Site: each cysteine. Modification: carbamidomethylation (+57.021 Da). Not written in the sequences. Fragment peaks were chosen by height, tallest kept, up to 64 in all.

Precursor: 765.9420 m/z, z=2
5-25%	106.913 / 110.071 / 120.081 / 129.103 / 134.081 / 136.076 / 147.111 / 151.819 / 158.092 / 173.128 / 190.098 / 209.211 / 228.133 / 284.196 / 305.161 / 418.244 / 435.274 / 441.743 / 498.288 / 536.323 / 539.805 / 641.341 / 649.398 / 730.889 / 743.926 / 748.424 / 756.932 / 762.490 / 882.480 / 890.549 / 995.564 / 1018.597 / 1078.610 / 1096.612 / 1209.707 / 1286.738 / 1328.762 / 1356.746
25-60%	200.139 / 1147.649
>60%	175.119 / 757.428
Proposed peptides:
- NIREQQILTLFR | 0.99
Mods: none; Elemental formula: C68H115N21O19; Bonds covered: 10 of 11; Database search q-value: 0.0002; Neutral mass: 1529.869 Da; Order not fixed by the main ion series: N1-I2
Fragment matches:
ion	m/z
prec-NH3^2+	757.428
y1	175.119
a2	200.139
y9	1147.649
y10-NH3	1286.738
y2-NH3	305.161
F immonium	120.081
b9	1096.612
y8	1018.597
b7	882.480
prec-H2O^2+	756.932
b10	1209.707
b9-H2O^2+	539.805
b9-H2O	1078.610
y6	762.490
y4	536.323
b11	1356.746
y7	890.549
b8^2+	498.288
y5	649.398
b2	228.133
a11	1328.762
b5	641.341
y1-NH3	158.092
b8	995.564
b7^2+	441.743
y3	435.274
y3-NH3	418.244

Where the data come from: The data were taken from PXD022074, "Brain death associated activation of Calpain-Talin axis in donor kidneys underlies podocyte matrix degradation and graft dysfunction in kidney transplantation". Organism of origin: Homo sapiens. Sample conditions: run type: fraction series; material: kidney cortex biopsy, pooled; fraction: gel slice 17. Protein cleavage by trypsin. Instrument for these spectra: Q Exactive HF.